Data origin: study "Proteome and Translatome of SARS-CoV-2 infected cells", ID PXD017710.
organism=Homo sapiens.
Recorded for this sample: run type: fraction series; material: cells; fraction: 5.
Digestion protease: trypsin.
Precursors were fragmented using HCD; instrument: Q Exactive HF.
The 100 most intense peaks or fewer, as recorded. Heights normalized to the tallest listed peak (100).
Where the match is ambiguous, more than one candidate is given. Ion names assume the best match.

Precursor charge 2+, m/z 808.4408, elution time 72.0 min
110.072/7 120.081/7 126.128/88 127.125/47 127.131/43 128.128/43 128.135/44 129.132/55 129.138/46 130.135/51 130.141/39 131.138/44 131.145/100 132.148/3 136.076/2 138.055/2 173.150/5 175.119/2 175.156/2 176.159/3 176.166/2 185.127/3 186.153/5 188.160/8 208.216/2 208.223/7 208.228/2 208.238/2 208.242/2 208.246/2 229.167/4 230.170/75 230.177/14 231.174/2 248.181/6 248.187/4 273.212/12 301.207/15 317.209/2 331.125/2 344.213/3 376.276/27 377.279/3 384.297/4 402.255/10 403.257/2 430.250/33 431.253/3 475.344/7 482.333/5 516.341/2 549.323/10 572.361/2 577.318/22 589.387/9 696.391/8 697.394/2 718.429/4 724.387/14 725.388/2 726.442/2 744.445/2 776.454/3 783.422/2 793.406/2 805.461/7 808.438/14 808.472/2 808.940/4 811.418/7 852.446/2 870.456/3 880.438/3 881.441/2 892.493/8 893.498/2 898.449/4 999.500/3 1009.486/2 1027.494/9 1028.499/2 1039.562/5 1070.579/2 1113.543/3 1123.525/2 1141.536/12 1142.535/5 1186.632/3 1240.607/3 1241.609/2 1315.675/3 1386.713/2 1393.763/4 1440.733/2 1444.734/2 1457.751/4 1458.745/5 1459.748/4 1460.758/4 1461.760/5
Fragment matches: 376.28 y1, 475.34 y2, 589.39 y3, 718.43 y4, 805.46 y5, 892.49 y6, 1039.56 y7, 1186.63 y8, 1315.68 y9, 301.21 b1, 430.25 b2, 577.32 b3, 724.39 b4, 811.42 b5, 898.45 b6, 1027.49 b7, 1141.54 b8, 1240.61 b9, 572.36 y3-NH3, 793.41 b5-H2O, 880.44 b6-H2O, 1009.49 b7-H2O, 1123.53 b8-H2O, 273.21 a1, 402.26 a2, 549.32 a3, 696.39 a4, 783.42 a5, 870.46 a6, 999.50 a7, 1113.54 a8, 808.44 precursor²⁺, 331.13 int(SEN), 120.08 F immonium, 230.17 whole tag, 126.13 reporter, 127.13 reporter, 127.13 reporter, 128.13 reporter, 128.14 reporter, 129.13 reporter, 129.14 reporter, 130.14 reporter, 130.14 reporter, 131.14 reporter, 131.15 reporter, 132.15 reporter M+1, 231.17 whole tag M+1, 377.28 y1 M+1, 403.26 a2 M+1, 431.25 b2 M+1, 697.39 a4 M+1, 725.39 b4 M+1, 808.94 precursor²⁺ M+1, 881.44 b6-H2O M+1, 893.50 y6 M+1, 1028.50 b7 M+1, 1142.54 b8 M+1, 1241.61 b9 M+1
Candidates, best first:
#1 (tmt)-AEFFSSENVK(tmt) [0.99]
Chemical formula: C68[13C]8H116N14[15N]2O22; Theoretical neutral mass: 1614.8659 Da; Precursor mass error: +0.7 ppm; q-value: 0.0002; Protein match: C1GALT1-specific chaperone 1 (C1GALT1C1, Q96EU7); Taxon: Homo sapiens; Measured neutral mass: 1614.867 Da; Order taken from the database: none